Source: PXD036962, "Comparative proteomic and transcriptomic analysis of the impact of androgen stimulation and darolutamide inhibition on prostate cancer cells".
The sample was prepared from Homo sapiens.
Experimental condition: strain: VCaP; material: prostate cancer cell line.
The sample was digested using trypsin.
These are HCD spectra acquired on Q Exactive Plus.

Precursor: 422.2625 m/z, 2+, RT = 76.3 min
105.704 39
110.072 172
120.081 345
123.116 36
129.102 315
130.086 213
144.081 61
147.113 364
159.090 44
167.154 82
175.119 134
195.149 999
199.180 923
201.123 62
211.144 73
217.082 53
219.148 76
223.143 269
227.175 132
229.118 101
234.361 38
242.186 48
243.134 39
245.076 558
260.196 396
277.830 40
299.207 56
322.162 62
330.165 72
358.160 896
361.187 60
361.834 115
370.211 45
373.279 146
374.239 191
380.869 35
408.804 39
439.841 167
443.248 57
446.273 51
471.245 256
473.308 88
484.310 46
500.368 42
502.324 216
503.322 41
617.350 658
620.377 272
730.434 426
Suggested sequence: LEDLLLK
Posterior probability: 0.55
Next best: DIELLLK (confidence 0.20); LLVEEIK (confidence 0.10); IEDIIIK (confidence 0.05)
Precursor neutral mass: 842.510 Da
Fragment ions for the leading candidate: 358.160 (b3), 730.434 (y6), 260.196 (y2), 147.113 (y1), 129.102 (y1-H2O), 471.245 (b4), 130.086 (y1-NH3), 373.279 (y3), 330.165 (a3), 443.248 (a4), 242.186 (y2-H2O), 243.134 (b2)